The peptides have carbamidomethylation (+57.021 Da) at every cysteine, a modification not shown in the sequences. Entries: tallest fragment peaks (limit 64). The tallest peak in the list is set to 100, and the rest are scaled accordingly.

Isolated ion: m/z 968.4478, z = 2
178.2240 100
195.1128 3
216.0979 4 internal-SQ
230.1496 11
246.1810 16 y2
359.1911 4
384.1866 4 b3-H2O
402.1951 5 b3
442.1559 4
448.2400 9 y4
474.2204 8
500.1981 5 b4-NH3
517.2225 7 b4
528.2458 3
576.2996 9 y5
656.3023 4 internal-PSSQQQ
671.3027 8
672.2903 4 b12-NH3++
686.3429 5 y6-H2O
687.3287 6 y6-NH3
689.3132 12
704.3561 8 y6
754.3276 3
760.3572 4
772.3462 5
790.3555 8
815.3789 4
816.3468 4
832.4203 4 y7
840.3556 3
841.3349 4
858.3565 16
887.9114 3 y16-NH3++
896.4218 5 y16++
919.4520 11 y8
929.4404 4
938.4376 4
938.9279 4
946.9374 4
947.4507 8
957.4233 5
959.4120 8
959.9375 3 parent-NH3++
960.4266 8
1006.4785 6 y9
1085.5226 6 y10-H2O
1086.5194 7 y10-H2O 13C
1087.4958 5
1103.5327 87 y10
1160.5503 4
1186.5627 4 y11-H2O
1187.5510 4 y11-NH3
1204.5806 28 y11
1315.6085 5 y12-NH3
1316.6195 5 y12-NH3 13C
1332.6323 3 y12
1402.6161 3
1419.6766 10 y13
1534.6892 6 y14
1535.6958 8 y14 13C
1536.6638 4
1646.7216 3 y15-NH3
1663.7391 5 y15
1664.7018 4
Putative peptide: (carb)-TKEDSQTPSSQQQSDVK
Match probability: 85%
Lower-ranked matches: something unlisted (prob. 15%)
Molecular formula: C76H126N24O35 | Mass error: -0.4 ppm | Backbone bonds with an ion: 14 of 16 | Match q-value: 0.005 | Species: Arabidopsis thaliana | Precursor neutral mass: 1934.881 Da | Residues whose order the peaks leave open: S14-D15, V16-K17

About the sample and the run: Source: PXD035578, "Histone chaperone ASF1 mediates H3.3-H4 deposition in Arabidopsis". The material is from Arabidopsis thaliana. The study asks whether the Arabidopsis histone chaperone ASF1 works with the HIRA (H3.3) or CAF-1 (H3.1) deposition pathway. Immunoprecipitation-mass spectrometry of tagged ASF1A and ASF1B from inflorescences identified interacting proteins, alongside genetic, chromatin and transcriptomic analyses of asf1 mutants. Conditions of this sample: strain: Col-0; method: IP-MS, 140 min gradient, Orbitrap. The protease here was trypsin. Fragmentation was carried out by HCD.